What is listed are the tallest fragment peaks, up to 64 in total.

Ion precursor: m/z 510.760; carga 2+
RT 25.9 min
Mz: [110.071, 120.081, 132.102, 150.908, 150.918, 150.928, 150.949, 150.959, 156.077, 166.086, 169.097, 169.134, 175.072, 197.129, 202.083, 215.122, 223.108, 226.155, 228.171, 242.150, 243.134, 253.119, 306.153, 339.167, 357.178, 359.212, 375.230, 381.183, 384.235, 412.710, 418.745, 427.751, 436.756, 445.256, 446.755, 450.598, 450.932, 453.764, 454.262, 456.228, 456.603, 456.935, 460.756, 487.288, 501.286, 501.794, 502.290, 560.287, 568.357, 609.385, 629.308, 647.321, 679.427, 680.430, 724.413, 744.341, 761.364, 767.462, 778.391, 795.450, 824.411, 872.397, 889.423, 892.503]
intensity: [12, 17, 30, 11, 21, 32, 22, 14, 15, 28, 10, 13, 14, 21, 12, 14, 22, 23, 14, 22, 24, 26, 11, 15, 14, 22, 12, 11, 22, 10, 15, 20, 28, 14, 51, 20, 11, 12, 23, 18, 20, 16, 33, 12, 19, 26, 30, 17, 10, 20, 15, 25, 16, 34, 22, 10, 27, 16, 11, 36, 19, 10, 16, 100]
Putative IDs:
* KVMNSSNQL	0.99
Monoisotopic mass: 1019.5070 Da | Intensity explained: 21% | Bond coverage: 6 of 8 | Protein match: Enhancer of filamentation 1 (NEDD9, Q14511) | Protein's organism: Homo sapiens | Measured neutral mass: 1019.505 Da
Peaks accounted for: 132.102 -> y1; 761.364 -> b7; 647.321 -> b6; 243.134 -> y2-17; 359.212 -> b3; 242.150 -> y2-18; 456.228 -> b4-17; 560.287 -> b5; 889.423 -> b8; 629.308 -> b6-18; 357.178 -> y3-17; 228.171 -> b2; 381.183 -> b7^2+; 744.341 -> b7-17; 872.397 -> b8-17

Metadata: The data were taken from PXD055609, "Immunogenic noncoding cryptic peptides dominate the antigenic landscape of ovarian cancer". Sample species: Homo sapiens. Experimental condition: clinical group: metastatic ovarian cancer; extract: HLA class I immunopeptidome. These are peptides measured without any protease digest. MS instrument: Orbitrap Eclipse | fragmentation: HCD.